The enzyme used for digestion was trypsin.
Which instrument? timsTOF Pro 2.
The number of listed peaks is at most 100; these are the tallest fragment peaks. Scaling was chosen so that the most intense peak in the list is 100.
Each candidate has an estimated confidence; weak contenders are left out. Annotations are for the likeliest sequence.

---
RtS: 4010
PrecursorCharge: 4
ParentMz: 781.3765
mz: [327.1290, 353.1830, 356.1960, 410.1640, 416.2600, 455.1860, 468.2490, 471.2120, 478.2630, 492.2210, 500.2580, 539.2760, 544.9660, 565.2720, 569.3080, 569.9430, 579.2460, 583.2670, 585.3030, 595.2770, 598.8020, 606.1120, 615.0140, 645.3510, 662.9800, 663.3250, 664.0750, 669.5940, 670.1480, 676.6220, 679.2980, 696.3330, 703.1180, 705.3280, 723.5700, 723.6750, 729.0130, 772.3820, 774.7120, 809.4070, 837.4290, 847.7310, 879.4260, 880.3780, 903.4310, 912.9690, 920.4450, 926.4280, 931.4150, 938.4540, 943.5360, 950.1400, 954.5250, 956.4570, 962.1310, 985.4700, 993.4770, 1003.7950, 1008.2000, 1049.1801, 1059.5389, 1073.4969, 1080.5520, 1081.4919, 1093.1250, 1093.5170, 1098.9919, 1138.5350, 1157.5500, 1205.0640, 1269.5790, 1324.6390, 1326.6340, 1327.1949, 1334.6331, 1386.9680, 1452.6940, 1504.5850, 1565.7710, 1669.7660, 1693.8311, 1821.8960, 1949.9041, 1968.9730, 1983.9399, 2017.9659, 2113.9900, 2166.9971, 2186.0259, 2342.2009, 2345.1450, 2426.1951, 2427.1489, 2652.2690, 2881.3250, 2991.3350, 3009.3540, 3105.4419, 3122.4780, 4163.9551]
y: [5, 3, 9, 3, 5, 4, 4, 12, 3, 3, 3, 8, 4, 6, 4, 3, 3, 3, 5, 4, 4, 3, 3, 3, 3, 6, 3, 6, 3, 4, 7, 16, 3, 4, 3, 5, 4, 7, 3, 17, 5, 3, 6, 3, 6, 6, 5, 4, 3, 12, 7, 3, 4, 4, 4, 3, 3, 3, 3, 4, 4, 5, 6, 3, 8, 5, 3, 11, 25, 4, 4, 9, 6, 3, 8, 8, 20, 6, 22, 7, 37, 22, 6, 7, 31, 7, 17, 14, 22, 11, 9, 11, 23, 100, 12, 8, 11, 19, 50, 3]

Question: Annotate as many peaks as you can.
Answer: NDP internal 327.1290; b3 356.1960; y3 416.2600; QNDP internal 455.1860; b4 471.2120; PQLEA internal 539.2760; b6-17 679.2980; b6 696.3330; y16^3 705.3280; y17^3 729.0130; b7 809.4070; b8-18 920.4450; b8 938.4540; y24^3 1003.7950; y8 1080.5520; b18-18^2 1081.4919; b10 1138.5350; y18^2 1157.5500; y19-18^2 1205.0640; y20-17^2 1269.5790; y10 1324.6390; y21^2 1326.6340; y11 1452.6940; y12 1565.7710; y13 1693.8311; y14 1821.8960; y16 2113.9900; y17-18 2166.9971; y19 2427.1489; y21 2652.2690; y23 2881.3250; y24-18 2991.3350; y24 3009.3540; parent 3122.4780

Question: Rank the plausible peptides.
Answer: LQNDPQLEAEYQQLQEDHQRQDQLR
Confidence: 0.99

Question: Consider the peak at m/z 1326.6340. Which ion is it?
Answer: m/z 1326.6340 is identified as y21^2, representing the last 21 residues (PQLEAEYQQLQEDHQRQDQLR), charge 2+.

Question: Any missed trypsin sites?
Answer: Missed cleavages: 1; C-terminal to R20.

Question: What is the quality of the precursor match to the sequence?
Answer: Theory gives m/z 781.3776; the error is then -1.4 ppm.

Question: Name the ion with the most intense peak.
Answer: m/z 2652.2690: y21, the last 21 residues (PQLEAEYQQLQEDHQRQDQLR), charge 1+.